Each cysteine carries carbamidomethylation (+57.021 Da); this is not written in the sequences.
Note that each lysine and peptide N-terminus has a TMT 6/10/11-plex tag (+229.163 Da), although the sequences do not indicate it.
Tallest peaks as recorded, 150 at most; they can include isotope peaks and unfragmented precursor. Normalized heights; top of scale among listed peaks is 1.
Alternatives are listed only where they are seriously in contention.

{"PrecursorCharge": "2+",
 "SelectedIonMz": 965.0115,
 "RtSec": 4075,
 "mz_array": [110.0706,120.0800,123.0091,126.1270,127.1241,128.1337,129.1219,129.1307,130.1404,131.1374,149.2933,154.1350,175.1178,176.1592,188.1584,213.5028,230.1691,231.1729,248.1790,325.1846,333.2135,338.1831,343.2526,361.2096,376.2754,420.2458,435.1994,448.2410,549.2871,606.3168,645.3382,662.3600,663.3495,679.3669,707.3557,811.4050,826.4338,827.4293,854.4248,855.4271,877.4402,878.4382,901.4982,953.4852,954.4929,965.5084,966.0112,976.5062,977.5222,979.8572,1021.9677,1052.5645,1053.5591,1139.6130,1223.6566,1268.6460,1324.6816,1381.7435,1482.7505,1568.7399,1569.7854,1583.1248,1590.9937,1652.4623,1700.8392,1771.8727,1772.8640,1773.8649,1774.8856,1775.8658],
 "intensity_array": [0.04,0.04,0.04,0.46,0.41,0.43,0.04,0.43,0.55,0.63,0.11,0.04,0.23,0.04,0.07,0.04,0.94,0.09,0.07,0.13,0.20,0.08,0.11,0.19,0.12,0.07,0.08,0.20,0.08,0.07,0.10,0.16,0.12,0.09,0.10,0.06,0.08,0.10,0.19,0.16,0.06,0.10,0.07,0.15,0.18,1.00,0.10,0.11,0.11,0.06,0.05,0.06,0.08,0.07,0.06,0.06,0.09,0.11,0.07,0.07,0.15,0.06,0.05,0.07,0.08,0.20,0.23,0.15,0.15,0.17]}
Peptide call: MSTGTFVVSQPLNYR
Assignment confidence: 99%
Formula: C83[13C]4H138N21[15N]O25S; Bond coverage: 12 of 14; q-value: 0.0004
Peaks accounted for:
120.0800 → imm. F
126.1270 → reporter ion
127.1241 → reporter ion
128.1337 → reporter ion
129.1307 → reporter ion
130.1404 → reporter ion
131.1374 → reporter ion
175.1178 → y1
230.1691 → cleaved tag
231.1729 → cleaved tag 13C
325.1846 → int. PLN
333.2135 → a1
338.1831 → y2
361.2096 → b1
420.2458 → a2
435.1994 → y3-NH3
448.2410 → b2
549.2871 → b3
606.3168 → b4
645.3382 → y5-NH3
662.3600 → y5
679.3669 → a5
707.3557 → b5
826.4338 → a6
854.4248 → b6
855.4271 → b6 13C
877.4402 → y7
953.4852 → b7
976.5062 → y8
1052.5645 → b8
1053.5591 → b8 13C
1139.6130 → b9

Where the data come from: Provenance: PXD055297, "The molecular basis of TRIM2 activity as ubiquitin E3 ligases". Organisms in this study: Homo sapiens and Mus musculus. Digestion enzyme: trypsin. Fragmentation type: HCD.